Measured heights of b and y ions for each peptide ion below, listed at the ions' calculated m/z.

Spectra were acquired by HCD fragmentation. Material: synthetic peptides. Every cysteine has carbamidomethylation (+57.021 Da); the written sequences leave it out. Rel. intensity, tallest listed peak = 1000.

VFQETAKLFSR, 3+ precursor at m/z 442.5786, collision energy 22
(247.1441, 140) b2, (375.2027, 10) b3, (409.2194, 30) y3, (411.7452, 30) y7++, (476.2665, 120) y8++, (522.3035, 40) y4
(532.7924, 30) b9++, (540.2958, 1000) y9++, (613.8300, 990) y10++, (822.4832, 20) y7, (951.5258, 10) y8

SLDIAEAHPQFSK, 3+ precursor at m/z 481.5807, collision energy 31
(147.1128, 110) y1, (201.1234, 1000) b2, (234.1448, 120) y2, (303.6659, 20) y5++, (316.1503, 200) b3, (372.1954, 50) y6++
(381.2133, 90) y3, (407.7140, 60) y7++, (472.2352, 90) y8++, (507.7538, 520) y9++, (509.2718, 50) y4, (564.2958, 190) y10++
(606.3246, 720) y5, (621.8093, 430) y11++, (678.3513, 20) y12++, (743.3835, 160) y6, (814.4206, 170) y7, (943.4632, 150) y8
(1014.5003, 280) y9

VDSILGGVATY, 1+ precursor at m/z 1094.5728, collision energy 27
(182.0812, 30) y1, (215.1026, 30) b2, (283.1288, 230) y2, (302.1347, 210) b3, (354.1660, 170) y3, (415.2187, 420) b4
(453.2344, 30) y4, (528.3028, 320) b5, (567.2773, 260) y6, (585.3243, 140) b6, (642.3457, 1000) b7, (680.3614, 430) y7
(741.4141, 820) b8, (793.4454, 20) y8, (812.4512, 440) b9, (880.4775, 50) y9, (913.4989, 190) b10

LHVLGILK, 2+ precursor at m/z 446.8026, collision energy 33
(147.1128, 500) y1, (251.1503, 1000) b2, (260.1969, 380) y2, (350.2187, 350) b3, (373.2809, 40) y3, (390.2605, 990) y7++
(430.3024, 190) y4, (463.3027, 40) b4, (520.3242, 470) b5, (543.3865, 380) y5, (633.4083, 340) b6, (642.4549, 760) y6
(746.4923, 20) b7, (779.5138, 90) y7

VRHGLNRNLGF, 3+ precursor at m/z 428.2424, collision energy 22
(166.0863, 280) y1, (197.1215, 20) b3++, (223.1077, 140) y2, (225.6322, 40) b4++, (256.1768, 10) b2, (282.1743, 60) b5++
(339.1957, 20) b6++, (393.2357, 40) b3, (417.2463, 30) b7++, (445.7458, 10) y8++, (450.2572, 60) b4, (474.2677, 120) b8++
(514.2752, 30) y9++, (530.8098, 320) b9++, (559.3205, 1000) b10++, (592.3258, 30) y10++, (606.3358, 20) y5, (720.3787, 110) y6

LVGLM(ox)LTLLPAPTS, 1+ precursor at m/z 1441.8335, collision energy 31
(270.1812, 50) b3, (304.1503, 200) y3, (375.1874, 110) y4, (383.2653, 30) b4, (472.2402, 1000) y5, (530.3007, 130) b5
(585.3243, 100) y6, (643.3848, 90) b6, (698.4083, 20) y7, (744.4324, 290) b7, (857.5165, 320) b8, (970.6005, 120) b9

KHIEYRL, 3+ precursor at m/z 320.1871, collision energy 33
(132.1019, 100) y1, (266.1612, 120) b2, (288.2030, 410) y2, (379.2452, 40) b3, (415.7296, 40) y6++, (451.2664, 1000) y3
(580.3090, 480) y4, (693.3930, 60) y5

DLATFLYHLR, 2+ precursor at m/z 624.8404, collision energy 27
(175.1190, 141) y1, (229.1183, 1000) b2, (288.2030, 169) y2, (300.1554, 465) b3, (351.2083, 28) y5++, (401.2031, 253) b4
(424.7425, 169) y6++, (425.2619, 352) y3, (475.2664, 549) y7++, (510.7849, 916) y8++, (548.2715, 99) b5, (567.3269, 169) y9++
(588.3253, 789) y4, (661.3555, 99) b6, (701.4093, 761) y5, (824.4189, 28) b7, (848.4777, 901) y6, (949.5254, 944) y7
(961.4778, 56) b8, (1020.5625, 732) y8, (1074.5619, 56) b9

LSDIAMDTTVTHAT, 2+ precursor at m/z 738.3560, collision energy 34
(120.0655, 140) y1, (201.1234, 520) b2, (316.1503, 1000) b3, (328.1616, 350) y3, (429.2092, 320) y4, (500.2715, 70) b5
(528.2776, 70) y5, (629.3253, 90) y6, (730.3730, 120) y7, (845.4000, 190) y8, (976.4404, 190) y9, (1047.5027, 310) b10
(1160.5616, 60) y11

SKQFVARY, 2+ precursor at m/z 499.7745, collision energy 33
(182.0812, 20) y1, (216.1343, 330) b2, (338.1823, 40) y2, (344.1928, 160) b3, (409.2194, 150) y3, (456.2585, 80) y7++
(491.2613, 90) b4, (508.2878, 210) y4, (590.3297, 10) b5, (655.3562, 650) y5, (783.4148, 1000) y6

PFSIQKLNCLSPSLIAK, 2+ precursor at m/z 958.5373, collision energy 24
(147.1128, 150) y1, (218.1499, 340) y2, (245.1284, 120) b2, (331.2340, 350) y3, (332.1605, 240) b3, (445.2445, 180) b4
(573.3031, 510) b5, (628.4028, 1000) y6, (672.3894, 150) y12++, (701.3981, 430) b6, (715.4349, 620) y7, (736.4187, 150) y13++
(736.8820, 230) b13++, (793.4240, 350) b14++, (814.4822, 590) b7, (828.5189, 150) y8, (836.4767, 940) y15++, (849.9660, 700) b15++
(885.4846, 570) b16++, (928.5251, 280) b8, (988.5496, 300) y9, (1088.5558, 130) b9, (1102.5925, 850) y10, (1201.6398, 490) b10
(1215.6765, 680) y11, (1288.6719, 730) b11, (1343.7715, 450) y12, (1471.8301, 440) y13, (1585.8407, 210) b14, (1698.9247, 260) b15

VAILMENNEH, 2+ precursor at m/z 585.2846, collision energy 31
(156.0768, 1000) y1, (171.1128, 600) b2, (284.1969, 610) b3, (285.1194, 70) y2, (387.1478, 80) y6++, (397.2809, 70) b4
(399.1623, 110) y3, (443.6898, 60) y7++, (500.2318, 70) y8++, (513.2052, 220) y4, (535.7504, 120) y9++, (642.2478, 410) y5
(773.2883, 980) y6, (886.3723, 840) y7, (999.4564, 260) y8, (1070.4935, 160) y9